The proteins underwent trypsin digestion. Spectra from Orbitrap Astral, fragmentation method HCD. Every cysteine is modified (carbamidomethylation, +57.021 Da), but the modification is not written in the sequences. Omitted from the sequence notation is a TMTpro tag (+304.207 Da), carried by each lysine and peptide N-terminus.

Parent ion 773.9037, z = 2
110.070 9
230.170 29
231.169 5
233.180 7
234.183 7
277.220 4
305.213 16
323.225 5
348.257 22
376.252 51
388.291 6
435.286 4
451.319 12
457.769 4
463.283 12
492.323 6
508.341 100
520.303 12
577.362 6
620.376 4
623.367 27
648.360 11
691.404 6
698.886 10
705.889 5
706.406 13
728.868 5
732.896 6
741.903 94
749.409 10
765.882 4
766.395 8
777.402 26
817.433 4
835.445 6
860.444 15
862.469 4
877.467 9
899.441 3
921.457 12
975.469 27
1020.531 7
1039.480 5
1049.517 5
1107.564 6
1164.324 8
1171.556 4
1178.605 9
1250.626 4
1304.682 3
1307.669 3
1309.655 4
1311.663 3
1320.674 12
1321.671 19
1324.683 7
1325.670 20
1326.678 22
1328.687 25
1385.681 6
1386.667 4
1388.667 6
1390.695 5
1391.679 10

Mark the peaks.
mz,ion
451.319,y1
508.341,y2
623.367,y3
899.441,y5
1171.556,y8
376.252,b1
463.283,b2
520.303,b3
648.360,b4
777.402,b5
1039.480,b7
706.406,y4-CH4SO
835.445,y5-CH4SO
1020.531,y7-CH4SO
1107.564,y8-CH4SO
860.444,b6-CH4SO
975.469,b7-CH4SO
348.257,a1
435.286,a2
749.409,a5
741.903,parent-CH4SO++
305.213,intact tag

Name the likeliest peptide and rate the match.
ASGQEM[+15.9949]N[+0.9840]GK
Match confidence: 99%
Could also be: none found

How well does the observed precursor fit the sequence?
Error in ppm: -1.7 (calculated m/z 773.9050).

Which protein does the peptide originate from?
Tubulin polymerization-promoting protein family member 3 (TPPP3, Q9BW30), residues 25 to 33.

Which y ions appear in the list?
y1, y2, y3, y5 and y8.